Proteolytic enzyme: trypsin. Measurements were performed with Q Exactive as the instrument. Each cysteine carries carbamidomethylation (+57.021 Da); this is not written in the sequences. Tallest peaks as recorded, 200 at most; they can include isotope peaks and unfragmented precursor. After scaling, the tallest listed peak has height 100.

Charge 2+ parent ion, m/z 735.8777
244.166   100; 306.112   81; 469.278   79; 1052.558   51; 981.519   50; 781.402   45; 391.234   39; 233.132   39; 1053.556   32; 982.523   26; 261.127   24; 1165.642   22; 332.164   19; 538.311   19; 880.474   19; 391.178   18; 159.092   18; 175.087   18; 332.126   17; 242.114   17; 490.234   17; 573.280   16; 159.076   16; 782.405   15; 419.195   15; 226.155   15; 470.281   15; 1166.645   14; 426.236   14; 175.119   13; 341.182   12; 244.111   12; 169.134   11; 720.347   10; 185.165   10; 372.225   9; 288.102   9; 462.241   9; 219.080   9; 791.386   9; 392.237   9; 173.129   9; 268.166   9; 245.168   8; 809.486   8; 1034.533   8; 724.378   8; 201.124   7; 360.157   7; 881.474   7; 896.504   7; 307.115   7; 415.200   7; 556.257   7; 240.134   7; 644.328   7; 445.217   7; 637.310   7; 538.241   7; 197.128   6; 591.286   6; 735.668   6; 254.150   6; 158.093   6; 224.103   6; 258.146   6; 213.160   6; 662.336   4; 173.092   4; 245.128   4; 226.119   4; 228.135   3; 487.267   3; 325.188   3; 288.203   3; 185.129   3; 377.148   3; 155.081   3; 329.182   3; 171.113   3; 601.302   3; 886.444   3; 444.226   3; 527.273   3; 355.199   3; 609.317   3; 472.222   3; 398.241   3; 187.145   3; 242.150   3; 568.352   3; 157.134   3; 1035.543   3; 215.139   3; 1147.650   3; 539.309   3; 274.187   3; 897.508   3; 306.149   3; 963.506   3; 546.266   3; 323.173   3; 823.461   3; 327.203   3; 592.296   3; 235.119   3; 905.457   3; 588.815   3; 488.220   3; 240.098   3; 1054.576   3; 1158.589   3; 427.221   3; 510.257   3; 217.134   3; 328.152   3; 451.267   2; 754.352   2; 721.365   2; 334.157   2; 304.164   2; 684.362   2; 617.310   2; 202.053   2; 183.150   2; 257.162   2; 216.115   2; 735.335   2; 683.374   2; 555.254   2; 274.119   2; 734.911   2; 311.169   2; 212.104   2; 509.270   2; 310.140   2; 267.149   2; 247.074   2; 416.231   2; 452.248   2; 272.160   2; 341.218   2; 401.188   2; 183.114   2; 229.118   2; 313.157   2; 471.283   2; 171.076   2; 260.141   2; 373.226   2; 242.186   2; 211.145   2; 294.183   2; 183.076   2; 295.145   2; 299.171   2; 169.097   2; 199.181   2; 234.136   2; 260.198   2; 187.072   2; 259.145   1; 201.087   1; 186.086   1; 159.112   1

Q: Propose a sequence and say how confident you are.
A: SAM(ox)LATVGWFFPK
Confidence: 99%

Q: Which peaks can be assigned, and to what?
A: y_2 = 244.17, b_3 = 306.11, y_9 = 1052.56, y_8 = 981.52, y_6 = 781.40, y_3 = 391.23, int M(ox)L-CO = 233.13, y_9 13C = 1053.56, y_8 13C = 982.52, int M(ox)L = 261.13, y_10 = 1165.64, int AM(ox)L = 332.16, y_7 = 880.47, int GWF = 391.18, Imm-W = 159.09, b_3-CH4SO = 242.11, b_5 = 490.23, b_2 = 159.08, y_6 13C = 782.41, b_4 = 419.20, y_2-H2O = 226.16, y_10 13C = 1166.65, b_5-CH4SO = 426.24, int GW = 244.11, b_3-H2O = 288.10, a_5 = 462.24, int AM(ox) = 219.08, y_3 13C = 392.24, int TV-CO = 173.13, y_2 13C = 245.17, y_5 = 724.38, int TV = 201.12, y_7 13C = 881.47, b_3 13C = 307.12, int TVG-H2O = 240.13, b_6 = 591.29, int ATV-H2O = 254.15, int TVG = 258.15, int AT = 173.09, int FP = 245.13, int LA = 185.13, int AT-H2O = 155.08, int ATVG = 329.18, int TVGW = 444.23, b_4-CH4SO = 355.20, b_5-H2O = 472.22, int LA-CO = 157.13, y_8-H2O = 963.51, int FP-CO = 217.13, int WF = 334.16, int GW-CO = 216.12, b_8-CH4SO = 683.37, int FF-CO = 267.15, int ATV = 272.16, b_4-H2O = 401.19, int TV-H2O = 183.11, y_3-H2O = 373.23, int FF = 295.15, int M(ox)L-CO 13C = 234.14

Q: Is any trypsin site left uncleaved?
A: Missed cleavages: none.

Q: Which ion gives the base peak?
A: m/z: 244.166 | Ion: y_2 | Description: the last 2 residues (PK), charge 1+